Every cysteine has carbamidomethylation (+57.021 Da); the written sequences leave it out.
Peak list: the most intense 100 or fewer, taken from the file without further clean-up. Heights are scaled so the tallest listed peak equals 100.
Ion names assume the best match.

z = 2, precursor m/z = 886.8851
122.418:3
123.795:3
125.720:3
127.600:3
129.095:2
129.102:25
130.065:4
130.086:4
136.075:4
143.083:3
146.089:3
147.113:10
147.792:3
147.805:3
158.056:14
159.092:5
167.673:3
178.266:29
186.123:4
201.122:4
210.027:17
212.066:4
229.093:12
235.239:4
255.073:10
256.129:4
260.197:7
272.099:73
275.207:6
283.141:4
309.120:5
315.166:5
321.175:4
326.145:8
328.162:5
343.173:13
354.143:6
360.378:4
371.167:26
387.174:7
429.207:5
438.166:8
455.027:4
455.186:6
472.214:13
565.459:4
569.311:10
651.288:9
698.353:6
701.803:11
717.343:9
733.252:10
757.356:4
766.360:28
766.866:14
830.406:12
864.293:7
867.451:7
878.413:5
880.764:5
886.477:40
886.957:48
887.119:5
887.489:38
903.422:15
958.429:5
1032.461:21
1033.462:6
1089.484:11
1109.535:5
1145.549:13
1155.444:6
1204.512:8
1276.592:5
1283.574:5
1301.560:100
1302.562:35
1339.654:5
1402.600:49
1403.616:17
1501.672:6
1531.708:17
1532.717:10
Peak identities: 147.113 y1 +K, 275.207 y2 +K, 569.311 y4 +MY, 698.353 y5 +E, 958.429 y7 +ME, 1089.484 y8 +M, 1204.512 y9 +D, 1301.560 y10 +P, 651.288 y10++, 1402.600 y11 +T, 701.803 y11++, 1501.672 y12 +V, 158.056 b1 +[+43.0058]-N, 272.099 b2 +N, 371.167 b3 +V, 472.214 b4 +T, 129.102 y1-H2O, 130.086 y1-NH3, 255.073 b2-NH3, 354.143 b3-NH3, 455.186 b4-NH3, 343.173 a3, 201.122 internal VT, 315.166 internal NVT, 733.252 internal PDMMEE, 136.075 Imm-Y, 1302.562 y10 isotope
Likeliest peptide: [+43.0058]-NNVTPDMMEEMYKK (medium)

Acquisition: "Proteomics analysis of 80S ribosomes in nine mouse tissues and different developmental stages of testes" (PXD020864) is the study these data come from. Source organism: Mus musculus. The study profiles the protein composition of 80S monosomes purified from nine adult mouse tissues to look for tissue-specific ribosome heterogeneity. It also profiles testes at 1, 2, 3 and 4 weeks after birth to follow ribosome composition during testis development. Digestion protease: trypsin. Acquisition details: instrument Orbitrap Fusion Lumos, fragmentation HCD.